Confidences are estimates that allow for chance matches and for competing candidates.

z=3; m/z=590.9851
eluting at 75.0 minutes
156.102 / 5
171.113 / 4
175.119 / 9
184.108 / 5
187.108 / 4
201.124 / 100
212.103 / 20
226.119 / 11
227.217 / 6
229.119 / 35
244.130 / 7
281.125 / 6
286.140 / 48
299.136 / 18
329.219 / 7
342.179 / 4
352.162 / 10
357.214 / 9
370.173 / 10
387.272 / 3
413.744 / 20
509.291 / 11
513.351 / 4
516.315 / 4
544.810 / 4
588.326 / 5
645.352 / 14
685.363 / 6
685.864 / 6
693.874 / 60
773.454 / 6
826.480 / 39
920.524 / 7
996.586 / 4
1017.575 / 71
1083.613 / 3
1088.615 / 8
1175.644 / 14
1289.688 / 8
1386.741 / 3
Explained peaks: 175.119 [y1]; 387.272 [y3]; 516.315 [y4]; 645.352 [y5]; 773.454 [y6]; 920.524 [y7]; 1017.575 [y8]; 509.291 [y8++]; 1088.615 [y9]; 544.810 [y9++]; 1175.644 [y10]; 588.326 [y10++]; 1289.688 [y11]; 1386.741 [y12]; 693.874 [y12++]; 229.119 [b2]; 286.140 [b3]; 685.363 [y12-NH3++]; 201.124 [a2]; 171.113 [int IG]; 184.108 [int PN-CO]; 212.103 [int PN]; 281.125 [int PNS-H2O]; 299.136 [int PNS]; 370.173 [int PNSA]; 685.864 [y12-NH3++ isotope]
Top candidate: DIGVPNSAPFKEEVLR [99%]
Mods: none | Chemical formula: C79H127N21O25 | Precursor mass error: +1.3 ppm | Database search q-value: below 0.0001 | Measured neutral mass: 1769.933 Da

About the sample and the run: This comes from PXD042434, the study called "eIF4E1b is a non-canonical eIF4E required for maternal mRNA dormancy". The material is from Danio rerio. Proteins were subjected to digestion with trypsin. Fragmentation type: HCD.